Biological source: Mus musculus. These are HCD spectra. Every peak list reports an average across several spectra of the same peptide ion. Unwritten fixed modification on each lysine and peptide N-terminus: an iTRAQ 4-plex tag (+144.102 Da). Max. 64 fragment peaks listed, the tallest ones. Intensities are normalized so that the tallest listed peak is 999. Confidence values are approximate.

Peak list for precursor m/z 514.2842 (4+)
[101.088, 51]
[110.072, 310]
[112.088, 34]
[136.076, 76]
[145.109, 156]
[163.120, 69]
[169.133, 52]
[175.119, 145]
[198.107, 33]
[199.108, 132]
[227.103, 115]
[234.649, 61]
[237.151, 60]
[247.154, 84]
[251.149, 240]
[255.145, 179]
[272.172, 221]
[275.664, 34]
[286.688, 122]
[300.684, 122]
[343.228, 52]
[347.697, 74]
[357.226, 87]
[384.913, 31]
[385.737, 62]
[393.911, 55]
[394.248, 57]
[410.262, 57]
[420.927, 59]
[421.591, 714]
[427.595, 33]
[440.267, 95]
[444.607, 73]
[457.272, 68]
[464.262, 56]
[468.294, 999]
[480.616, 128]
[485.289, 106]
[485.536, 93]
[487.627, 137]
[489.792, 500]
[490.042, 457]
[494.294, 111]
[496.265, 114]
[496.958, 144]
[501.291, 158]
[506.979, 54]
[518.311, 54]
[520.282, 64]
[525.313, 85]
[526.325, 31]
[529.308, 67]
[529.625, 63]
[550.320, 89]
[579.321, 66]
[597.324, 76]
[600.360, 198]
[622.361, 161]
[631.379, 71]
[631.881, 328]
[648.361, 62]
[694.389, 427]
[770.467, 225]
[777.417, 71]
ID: RAEVLGHKT(+79.97)PEPVPR
Estimated probability: 99%
Also possible: n/a
Modifications: phosphorylation on T9
Chemical formula: C82[13C]6H149N26[15N]2O26P
Explained intensity: 65%
Bonds covered: 9 of 14
Protein: Septin-9 (Septin9, Q80UG5)
Taxon: Mus musculus
Residues whose order the peaks leave open: R1-E3, H7-K8, P10-E11, P12-V13
Fragment matches: 175.119: y1 +R; 272.172: y2 +P; 468.294: y4 +PV; 234.649: y4^2; 694.389: y6 +PE; 347.697: y6^2; 777.417: y12^2; 501.291: b3 +RAE; 251.149: b3^2; 600.360: b4 +V; 300.684: b4^2; 357.226: b5^2 +L; 770.467: b6 +G; 385.737: b6^2; 393.911: b8^3 +HK; 255.145: y2-NH3; 579.321: y5-H2O; 525.313: y8-H3PO4^2; 622.361: y10-H3PO4^2; 631.881: b9-H3PO4^2; 489.792: precursor-H3PO4^4; 199.108: int PE-CO; 227.103: int PE; 410.262: int HK; 520.282: int PEPVP; 110.072: immonium H; 112.088: immonium R-NH3; 145.109: intact tag; 394.248: b8^3 M+1; 490.042: precursor-H3PO4^4 M+1